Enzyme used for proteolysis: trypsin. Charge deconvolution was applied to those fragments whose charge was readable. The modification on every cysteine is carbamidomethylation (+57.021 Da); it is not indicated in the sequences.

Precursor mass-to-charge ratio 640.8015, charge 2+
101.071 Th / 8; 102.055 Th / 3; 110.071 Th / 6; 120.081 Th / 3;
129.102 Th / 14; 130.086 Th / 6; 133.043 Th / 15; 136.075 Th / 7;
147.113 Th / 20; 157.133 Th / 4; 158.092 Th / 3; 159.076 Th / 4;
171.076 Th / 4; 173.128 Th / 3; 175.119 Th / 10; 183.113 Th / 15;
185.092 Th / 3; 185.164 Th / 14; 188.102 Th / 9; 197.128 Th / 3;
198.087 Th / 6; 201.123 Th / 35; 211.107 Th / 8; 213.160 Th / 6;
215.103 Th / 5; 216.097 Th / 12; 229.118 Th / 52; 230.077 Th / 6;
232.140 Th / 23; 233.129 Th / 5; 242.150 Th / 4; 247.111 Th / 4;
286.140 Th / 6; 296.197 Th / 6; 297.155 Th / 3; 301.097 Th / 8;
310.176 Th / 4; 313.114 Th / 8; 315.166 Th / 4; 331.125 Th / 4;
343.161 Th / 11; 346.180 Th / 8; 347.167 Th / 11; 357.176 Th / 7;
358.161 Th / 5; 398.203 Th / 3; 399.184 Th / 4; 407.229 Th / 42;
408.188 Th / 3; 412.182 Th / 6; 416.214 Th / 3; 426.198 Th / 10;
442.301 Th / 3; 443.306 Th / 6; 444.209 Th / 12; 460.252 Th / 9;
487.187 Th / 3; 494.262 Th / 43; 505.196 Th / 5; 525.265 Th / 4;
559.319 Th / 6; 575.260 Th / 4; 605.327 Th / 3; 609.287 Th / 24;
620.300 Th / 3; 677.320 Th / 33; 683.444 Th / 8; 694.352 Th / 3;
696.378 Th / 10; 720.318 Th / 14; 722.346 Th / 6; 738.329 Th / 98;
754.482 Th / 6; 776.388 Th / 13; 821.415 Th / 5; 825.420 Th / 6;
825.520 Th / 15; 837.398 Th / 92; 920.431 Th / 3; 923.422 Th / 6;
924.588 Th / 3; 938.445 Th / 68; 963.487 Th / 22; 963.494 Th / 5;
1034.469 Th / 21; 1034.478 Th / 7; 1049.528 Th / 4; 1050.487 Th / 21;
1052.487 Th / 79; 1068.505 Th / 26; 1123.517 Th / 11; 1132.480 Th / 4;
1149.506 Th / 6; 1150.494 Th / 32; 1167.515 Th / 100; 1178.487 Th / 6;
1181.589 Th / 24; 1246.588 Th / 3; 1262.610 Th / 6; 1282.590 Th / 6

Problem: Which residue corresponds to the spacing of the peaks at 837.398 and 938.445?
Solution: Observed difference: 101.047. Matching residue: threonine (T). Residue mass: 101.048.

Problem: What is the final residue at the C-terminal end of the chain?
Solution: That is lysine (K).

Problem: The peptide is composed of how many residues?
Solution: The peptide has 11 residues.

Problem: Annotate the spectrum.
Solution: 147.113 (y1); 310.176 (y2); 407.229 (y3); 494.262 (y4); 609.287 (y5); 738.329 (y6); 837.398 (y7); 938.445 (y8); 1052.487 (y9); 1167.515 (y10); 229.118 (b2); 343.161 (b3); 444.209 (b4); 129.102 (y1-H2O); 130.086 (y1-NH3); 720.318 (y6-H2O); 920.431 (y8-H2O); 1034.478 (y9-H2O); 1149.506 (y10-H2O); 1150.494 (y10-NH3); 575.260 (y10-H2O^2); 211.107 (b2-H2O); 426.198 (b4-H2O); 525.265 (b5-H2O); 201.123 (a2); 315.166 (a3); 416.214 (a4); 185.092 (internal-SP); 188.102 (internal-NT-CO); 198.087 (internal-NT-H2O); 216.097 (internal-NT); 230.077 (internal-DN); 313.114 (internal-DNT-H2O); 331.125 (internal-DNT); 102.055 (imm. E); 136.075 (imm. Y)

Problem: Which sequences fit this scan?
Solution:
1. IDNTVEDSPYK [99%]

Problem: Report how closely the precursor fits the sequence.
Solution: The deviation from the calculated m/z of 640.8039 is -3.7 ppm.